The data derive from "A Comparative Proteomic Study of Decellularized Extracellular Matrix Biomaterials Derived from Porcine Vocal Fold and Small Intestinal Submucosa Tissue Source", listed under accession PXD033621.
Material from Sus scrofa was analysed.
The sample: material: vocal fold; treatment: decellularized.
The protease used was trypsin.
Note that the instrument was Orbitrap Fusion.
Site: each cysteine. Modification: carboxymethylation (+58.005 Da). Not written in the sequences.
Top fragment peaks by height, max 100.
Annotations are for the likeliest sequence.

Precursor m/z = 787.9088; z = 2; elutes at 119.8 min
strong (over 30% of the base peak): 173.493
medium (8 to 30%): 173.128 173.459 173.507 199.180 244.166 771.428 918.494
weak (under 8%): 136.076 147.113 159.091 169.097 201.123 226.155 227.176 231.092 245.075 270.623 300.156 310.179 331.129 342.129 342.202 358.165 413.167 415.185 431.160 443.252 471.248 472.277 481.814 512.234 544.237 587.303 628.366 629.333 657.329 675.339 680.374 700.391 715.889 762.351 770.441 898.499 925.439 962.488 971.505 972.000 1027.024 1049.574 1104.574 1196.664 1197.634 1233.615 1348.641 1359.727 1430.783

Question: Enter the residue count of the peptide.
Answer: A total of 13 residues.

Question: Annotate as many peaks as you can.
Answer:
y1 +K: 147.11
y2 +P: 244.17
y4 +EV: 472.28
y5 +D: 587.30
y6 +L: 700.39
y7 +A: 771.43
y8 +F: 918.49
y9 +W: 1104.57
y10 +E: 1233.62
y11 +D: 1348.64
b2 +LL: 227.18
b3 +D: 342.20
b4 +E: 471.25
b5 +W: 657.33
y2-H2O: 226.16
a2: 199.18
a4: 443.25
a5: 629.33
int. ALD: 300.16
int. DEW: 431.16
int. LDEW: 544.24
imm. W: 159.09

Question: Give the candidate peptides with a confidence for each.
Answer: LLDEWFALDEVPK
Estimated confidence: very strong
Could also be: none

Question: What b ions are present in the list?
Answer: b2, b3, b4 and b5.

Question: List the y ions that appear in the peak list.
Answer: y1, y2, y4, y5, y6, y7, y8, y9, y10 and y11.